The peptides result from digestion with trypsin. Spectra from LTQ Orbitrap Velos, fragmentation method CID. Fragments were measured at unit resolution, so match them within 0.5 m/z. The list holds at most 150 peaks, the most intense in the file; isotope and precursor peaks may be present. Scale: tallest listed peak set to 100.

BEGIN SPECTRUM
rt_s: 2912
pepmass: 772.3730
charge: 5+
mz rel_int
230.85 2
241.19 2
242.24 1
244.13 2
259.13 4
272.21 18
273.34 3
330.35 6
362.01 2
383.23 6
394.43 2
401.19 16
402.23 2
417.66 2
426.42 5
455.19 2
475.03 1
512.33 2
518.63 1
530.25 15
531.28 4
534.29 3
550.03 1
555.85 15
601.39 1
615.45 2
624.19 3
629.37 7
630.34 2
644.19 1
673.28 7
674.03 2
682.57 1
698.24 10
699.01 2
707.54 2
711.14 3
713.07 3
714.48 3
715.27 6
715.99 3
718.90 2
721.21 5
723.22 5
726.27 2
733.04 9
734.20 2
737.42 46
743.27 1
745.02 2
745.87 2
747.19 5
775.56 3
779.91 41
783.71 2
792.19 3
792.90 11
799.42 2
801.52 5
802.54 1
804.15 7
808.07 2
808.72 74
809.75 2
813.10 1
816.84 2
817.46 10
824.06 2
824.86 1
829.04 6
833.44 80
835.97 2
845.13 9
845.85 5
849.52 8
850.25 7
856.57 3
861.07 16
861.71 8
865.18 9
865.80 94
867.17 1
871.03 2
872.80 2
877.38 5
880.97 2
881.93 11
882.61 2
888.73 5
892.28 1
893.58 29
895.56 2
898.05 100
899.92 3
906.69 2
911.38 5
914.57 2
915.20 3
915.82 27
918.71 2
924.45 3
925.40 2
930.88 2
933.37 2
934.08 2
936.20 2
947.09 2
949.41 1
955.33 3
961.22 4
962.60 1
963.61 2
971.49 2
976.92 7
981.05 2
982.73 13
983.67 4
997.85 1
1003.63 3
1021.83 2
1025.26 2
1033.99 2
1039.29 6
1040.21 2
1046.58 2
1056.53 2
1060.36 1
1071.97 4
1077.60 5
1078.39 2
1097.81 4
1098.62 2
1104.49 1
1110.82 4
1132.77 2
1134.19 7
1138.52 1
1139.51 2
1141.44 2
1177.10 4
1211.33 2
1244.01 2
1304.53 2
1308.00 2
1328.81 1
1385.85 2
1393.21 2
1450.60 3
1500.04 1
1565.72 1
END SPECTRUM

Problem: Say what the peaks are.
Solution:
244.13 → a(3)
272.21 → b(3)
383.23 → b(4)-18
401.19 → b(4)
402.23 → b(4) iso1
512.33 → b(5)-18
530.25 → b(5)
531.28 → b(5) iso1
629.37 → b(6)
630.34 → b(6) iso1
801.52 → b(8)
802.54 → b(8) iso1
845.13 → y(21)(3+)
865.18 → b(24)(3+)
1097.81 → b(21)(2+)

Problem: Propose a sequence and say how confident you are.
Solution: (ac)-SAAEEVDGLGVVRPHYGSVLDNERLTAEEM(ox)DERR [high, 99%]

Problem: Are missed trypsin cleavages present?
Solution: The number of missed sites is 2: after R24 and R33.

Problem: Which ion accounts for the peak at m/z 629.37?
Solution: Ion b(6) is the peak at m/z 629.37: the first 6 residues (SAAEEV), charge 1+.